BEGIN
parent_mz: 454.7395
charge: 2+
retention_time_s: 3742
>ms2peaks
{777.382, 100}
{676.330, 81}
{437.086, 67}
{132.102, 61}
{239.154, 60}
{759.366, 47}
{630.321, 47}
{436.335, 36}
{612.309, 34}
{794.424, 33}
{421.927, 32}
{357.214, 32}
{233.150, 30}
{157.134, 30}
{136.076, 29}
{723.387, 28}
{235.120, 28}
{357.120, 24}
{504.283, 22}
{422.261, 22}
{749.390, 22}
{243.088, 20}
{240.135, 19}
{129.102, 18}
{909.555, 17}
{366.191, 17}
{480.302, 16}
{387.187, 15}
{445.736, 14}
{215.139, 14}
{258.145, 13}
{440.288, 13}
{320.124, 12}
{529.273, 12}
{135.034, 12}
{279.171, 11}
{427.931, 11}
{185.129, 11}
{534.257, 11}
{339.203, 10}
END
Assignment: KEVFGDTL
ID confidence: 0.99
Modified residues: none
Formula: C41H65N9O14
Calculated mass: 907.4651 Da
Precursor error: -0.7 ppm
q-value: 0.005
Observed mass: 907.464 Da
Order taken from the database: K1-E2, G5-D6
Assigned peaks: y1 +L (132.102), y2 +T (233.150), b2 +KE (258.145), b3 +V (357.214), b4 +F (504.283), b6 +GD (676.330), b7 +T (777.382), y2-H2O (215.139), y4-H2O (387.187), y5-H2O (534.257), b2-H2O (240.135), b3-H2O (339.203), b7-H2O (759.366), prec-H2O++ (445.736), int. FGD (320.124)

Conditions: This one is from Homo sapiens. Conditions of this sample: material: primary tumor tissue (colon); clinical group: colorectal adenocarcinoma; extract: HLA class I peptides (W6/32 immunoprecipitation). Digestion: none; peptides measured without protease treatment. Measured on Orbitrap Ascend.